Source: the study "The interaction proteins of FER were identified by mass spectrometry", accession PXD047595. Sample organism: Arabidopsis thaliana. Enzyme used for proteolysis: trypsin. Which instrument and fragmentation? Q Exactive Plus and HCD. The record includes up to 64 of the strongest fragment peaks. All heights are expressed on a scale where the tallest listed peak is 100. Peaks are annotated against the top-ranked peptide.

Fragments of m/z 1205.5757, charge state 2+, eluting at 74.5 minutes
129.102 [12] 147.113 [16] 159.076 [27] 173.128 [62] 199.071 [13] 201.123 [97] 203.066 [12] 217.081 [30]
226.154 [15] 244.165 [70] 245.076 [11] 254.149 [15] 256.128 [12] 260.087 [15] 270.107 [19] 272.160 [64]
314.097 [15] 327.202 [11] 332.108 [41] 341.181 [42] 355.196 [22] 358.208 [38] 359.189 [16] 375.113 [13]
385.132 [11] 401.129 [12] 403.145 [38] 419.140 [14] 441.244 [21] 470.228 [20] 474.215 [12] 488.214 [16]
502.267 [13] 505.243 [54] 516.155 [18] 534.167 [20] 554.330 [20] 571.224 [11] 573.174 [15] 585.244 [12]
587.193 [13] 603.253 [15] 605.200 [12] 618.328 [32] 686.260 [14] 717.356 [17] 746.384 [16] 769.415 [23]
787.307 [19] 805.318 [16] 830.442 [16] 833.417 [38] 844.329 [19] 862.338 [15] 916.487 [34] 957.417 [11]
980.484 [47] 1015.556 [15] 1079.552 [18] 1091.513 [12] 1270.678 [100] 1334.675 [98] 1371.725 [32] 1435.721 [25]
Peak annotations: 129.10 is y1-H2O; 147.11 is y1; 159.08 is internal AS; 173.13 is a2; 199.07 is internal SE-H2O; 201.12 is b2; 203.07 is internal DS; 217.08 is internal SE; 226.15 is y2-H2O; 244.17 is y2; 245.08 is internal ED; 254.15 is b3-H2O; 256.13 is internal PSA; 260.09 is internal SDG; 272.16 is b3; 314.10 is internal SED-H2O; 332.11 is internal SED; 341.18 is b4-H2O; 355.20 is internal PSAV; 358.21 is y3; 359.19 is b4; 375.11 is internal DSDG; 403.15 is internal ASED; 419.14 is internal SEDS; 441.24 is y4-CH4SO; 470.23 is b5-H2O; 488.21 is y4-NH3; 502.27 is internal PSAVF; 505.24 is y4; 554.33 is y5-CH4SO; 585.24 is b6-H2O; 618.33 is y5; 746.38 is y6; 769.42 is y7-CH4SO; 787.31 is b8-H2O; 805.32 is b8; 833.42 is y7; 844.33 is b9-H2O; 862.34 is b9; 916.49 is y8-CH4SO; 957.42 is b10-H2O; 980.48 is y8; 1015.56 is y9-CH4SO; 1079.55 is y9; 1270.68 is y12-CH4SO; 1334.68 is y12; 1371.73 is y13-CH4SO; 1435.72 is y13
Shortlist:
* SLASEDSDGLTPSAVFSQIM(ox)NPK [very strong, 99%]
Elemental formula: C102H164N26O39S
Monoisotopic mass: 2409.1370 Da
Precursor mass error: -0.1 ppm
Bonds covered: 16 of 22
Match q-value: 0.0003
Precursor neutral mass: 2409.137 Da
Order not shown by the fragments: S1-L2, E5-D8, P12-A14